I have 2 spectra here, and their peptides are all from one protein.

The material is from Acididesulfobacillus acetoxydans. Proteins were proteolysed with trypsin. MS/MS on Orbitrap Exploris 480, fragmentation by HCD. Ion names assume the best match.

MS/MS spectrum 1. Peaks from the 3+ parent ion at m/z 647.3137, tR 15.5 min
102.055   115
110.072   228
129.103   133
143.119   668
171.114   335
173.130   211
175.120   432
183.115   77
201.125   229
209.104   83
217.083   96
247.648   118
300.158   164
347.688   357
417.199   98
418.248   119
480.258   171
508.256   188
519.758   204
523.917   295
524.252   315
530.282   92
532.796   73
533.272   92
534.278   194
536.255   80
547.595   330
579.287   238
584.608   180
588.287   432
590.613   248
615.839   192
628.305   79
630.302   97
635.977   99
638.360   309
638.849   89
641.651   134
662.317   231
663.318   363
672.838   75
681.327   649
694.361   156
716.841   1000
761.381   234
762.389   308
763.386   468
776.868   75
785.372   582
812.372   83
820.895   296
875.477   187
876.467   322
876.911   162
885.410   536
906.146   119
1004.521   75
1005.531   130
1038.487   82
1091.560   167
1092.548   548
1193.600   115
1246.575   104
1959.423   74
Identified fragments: y1 +R (175.120) | y3²⁺ +YR (247.648) | y5 +AE (694.361) | y5²⁺ (347.688) | y9 (1038.487) | y9²⁺ (519.758) | y10²⁺ +H (588.287) | y11²⁺ +W (681.327) | y12²⁺ +A (716.841) | y13²⁺ +H (785.372) | y14²⁺ +A (820.895) | y14³⁺ (547.595) | y15²⁺ +E (885.410) | y15³⁺ (590.613) | y16³⁺ +I (628.305) | b2 +GI (171.114) | b3 +E (300.158) | b5 +AH (508.256) | b6 +A (579.287) | b12 (1246.575) | y13-NH3²⁺ (776.868) | y14-NH3²⁺ (812.372) | y15-NH3²⁺ (876.911) | a2 (143.119) | a5 (480.258) | prec-NH3³⁺ (641.651) | AH internal (209.104) | TD internal (217.083) | imm(E) (102.055) | imm(H) (110.072)
Call: GIEAHAWHGATDAEYRR (secure, 99%)
Probable co-eluting peptide: VTSELVEDGVSR (2+, m/z 645.83): b2 (201.125) | b4 (417.199) | b5 (530.282) | y5 (533.272) | y6 (662.317) | y7 (761.381)

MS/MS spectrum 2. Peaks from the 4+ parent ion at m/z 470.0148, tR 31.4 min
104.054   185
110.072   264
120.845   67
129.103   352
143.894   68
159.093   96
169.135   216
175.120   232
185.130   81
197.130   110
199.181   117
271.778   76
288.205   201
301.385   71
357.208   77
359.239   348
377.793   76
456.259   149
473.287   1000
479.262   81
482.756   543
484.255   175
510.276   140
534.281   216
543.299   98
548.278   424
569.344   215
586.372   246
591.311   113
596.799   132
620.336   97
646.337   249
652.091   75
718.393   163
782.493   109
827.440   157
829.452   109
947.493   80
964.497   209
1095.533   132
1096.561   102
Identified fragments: y1 +R (175.120) | y2 +L (288.205) | y3 +A (359.239) | y4 +N (473.287) | y5 +L (586.372) | y7 +PV (782.493) | b3 +KID (357.208) | b4 +W (543.299) | b7 +VAN (827.440) | b8 +H (964.497) | b8²⁺ (482.756) | b9 +M (1095.533) | b9²⁺ (548.278) | b10²⁺ +P (596.799) | b11²⁺ +V (646.337) | y4-NH3 (456.259) | y5-NH3 (569.344) | b8-NH3 (947.493) | PV-CO internal (169.135) | AL internal (185.130) | PV internal (197.130) | imm(M) (104.054) | imm(H) (110.072) | imm(W) (159.093)
Call: KIDWVANHMPVLNALR (secure, 99%)

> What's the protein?
Adenosylhomocysteinase (ahcY, A0A8S0W2Z2).

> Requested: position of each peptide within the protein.
KIDWVANHMPVLNALR (27-42), GIEAHAWHGATDAEYRR (102-118).

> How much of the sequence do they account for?
33 of its 425 residues (8%).